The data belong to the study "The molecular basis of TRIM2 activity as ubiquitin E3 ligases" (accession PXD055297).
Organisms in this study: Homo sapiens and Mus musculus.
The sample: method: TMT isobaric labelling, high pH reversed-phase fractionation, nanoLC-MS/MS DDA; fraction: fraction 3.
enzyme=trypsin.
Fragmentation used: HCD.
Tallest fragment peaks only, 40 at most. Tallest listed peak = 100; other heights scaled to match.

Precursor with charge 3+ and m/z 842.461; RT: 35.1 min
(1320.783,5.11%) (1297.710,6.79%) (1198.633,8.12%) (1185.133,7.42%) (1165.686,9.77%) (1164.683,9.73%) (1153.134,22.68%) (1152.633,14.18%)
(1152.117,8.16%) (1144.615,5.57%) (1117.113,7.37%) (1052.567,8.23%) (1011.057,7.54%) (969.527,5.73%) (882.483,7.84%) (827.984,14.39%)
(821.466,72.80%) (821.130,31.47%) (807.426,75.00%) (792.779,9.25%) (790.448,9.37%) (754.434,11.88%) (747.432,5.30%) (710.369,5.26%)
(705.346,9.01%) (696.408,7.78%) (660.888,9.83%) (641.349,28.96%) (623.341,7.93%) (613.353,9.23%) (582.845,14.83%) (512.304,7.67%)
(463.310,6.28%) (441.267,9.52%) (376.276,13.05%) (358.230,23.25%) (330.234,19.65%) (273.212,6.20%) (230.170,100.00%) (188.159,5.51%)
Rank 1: (tmt)-QM(ox)AEIQSTAGVK(tmt)PSC(cam)SK(tmt)
Certainty: 0.99
Modifications: a TMT 6/10/11-plex tag on the N-terminus, oxidation on M2, a TMT 6/10/11-plex tag on K12, carbamidomethylation on C15 and a TMT 6/10/11-plex tag on K17
Chemical formula: C98[13C]12H188N25[15N]3O34S2
Share of listed intensity explained: 79%
Cleavages seen: 12 of 16
Order not shown by the fragments: A3-E4, I5-Q6, S7-T8, G10-V11
Peak assignments:
m/z 376.276: y1
m/z 463.310: y2
m/z 623.341: y3
m/z 710.369: y4
m/z 807.426: y5
m/z 1164.683: y6
m/z 582.845: y6²⁺
m/z 1320.783: y8
m/z 660.888: y8²⁺
m/z 696.408: y9²⁺
m/z 790.448: y11²⁺
m/z 1011.057: y15²⁺
m/z 358.230: b1
m/z 705.346: b4
m/z 441.267: b2-CH4SO
m/z 512.304: b3-CH4SO
m/z 641.349: b4-CH4SO
m/z 754.434: b5-CH4SO
m/z 969.527: b7-CH4SO
m/z 1198.633: b10-CH4SO
m/z 330.234: a1
m/z 821.130: precursor-CH4SO³⁺
m/z 230.170: cleaved tag
m/z 821.466: precursor-CH4SO³⁺+i
m/z 1165.686: y6+i